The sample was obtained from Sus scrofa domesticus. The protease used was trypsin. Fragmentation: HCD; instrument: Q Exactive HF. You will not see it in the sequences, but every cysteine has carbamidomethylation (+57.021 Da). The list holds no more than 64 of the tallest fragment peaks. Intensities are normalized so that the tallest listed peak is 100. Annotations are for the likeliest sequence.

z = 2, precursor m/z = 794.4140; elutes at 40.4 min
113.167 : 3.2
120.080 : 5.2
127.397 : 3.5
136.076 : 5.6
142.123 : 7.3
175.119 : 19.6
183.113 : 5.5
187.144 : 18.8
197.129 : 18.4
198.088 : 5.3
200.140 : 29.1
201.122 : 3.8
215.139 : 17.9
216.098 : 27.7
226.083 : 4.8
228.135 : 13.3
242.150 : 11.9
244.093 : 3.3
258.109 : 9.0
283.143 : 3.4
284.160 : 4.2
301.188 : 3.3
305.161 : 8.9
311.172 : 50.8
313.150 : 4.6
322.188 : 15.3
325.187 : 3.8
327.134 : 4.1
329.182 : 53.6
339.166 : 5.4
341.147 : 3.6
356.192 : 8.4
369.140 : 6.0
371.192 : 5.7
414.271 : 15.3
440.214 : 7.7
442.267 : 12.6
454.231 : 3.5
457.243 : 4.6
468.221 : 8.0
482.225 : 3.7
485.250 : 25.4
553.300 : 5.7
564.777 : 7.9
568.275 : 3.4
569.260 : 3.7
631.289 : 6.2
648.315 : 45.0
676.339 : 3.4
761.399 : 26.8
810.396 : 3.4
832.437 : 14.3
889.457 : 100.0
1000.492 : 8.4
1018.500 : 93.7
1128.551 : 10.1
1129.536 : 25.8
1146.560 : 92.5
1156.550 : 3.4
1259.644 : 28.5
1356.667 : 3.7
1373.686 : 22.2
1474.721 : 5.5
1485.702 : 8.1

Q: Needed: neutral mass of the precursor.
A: Neutral mass = 2 × (m/z − 1.00728) = 1586.813 Da.

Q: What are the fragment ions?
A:
- y7, 889.457
- y8, 1018.500
- y9, 1146.560
- b3, 329.182
- b3-H2O, 311.172
- y4, 648.315
- int NL-CO, 200.140
- y10, 1259.644
- int TN, 216.098
- y5, 761.399
- y9-NH3, 1129.536
- y3, 485.250
- y11, 1373.686
- y1, 175.119
- a2, 187.144
- b2-H2O, 197.129
- b2, 215.139
- y2, 322.188
- a4, 414.271
- y6, 832.437
- int NL, 228.135
- b4, 442.267
- int LQ, 242.150
- y9-H2O, 1128.551
- int QE, 258.109
- y2-NH3, 305.161
- y8-H2O, 1000.492
- int NLQ, 356.192
- y3-NH3, 468.221
- y9-H2O^2, 564.777
- y4-NH3, 631.289
- b5-NH3, 553.300
- int LQE, 371.192
- immonium Y, 136.076
- y12, 1474.721
- int TN-H2O, 198.088
- immonium F, 120.080
- int TNLQ, 457.243
- int YY, 327.134
- y11-NH3, 1356.667
- b8-NH3, 810.396
- a3, 301.188

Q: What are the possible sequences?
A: ITNLQEGAIYYFR 99%

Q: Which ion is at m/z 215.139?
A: Peak m/z 215.139 -> b2: the first 2 residues (IT), charge 1+.

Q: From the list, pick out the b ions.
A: b2, b3 and b4.

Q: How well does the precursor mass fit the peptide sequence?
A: m/z (calc) = 794.4119; error = +2.6 ppm.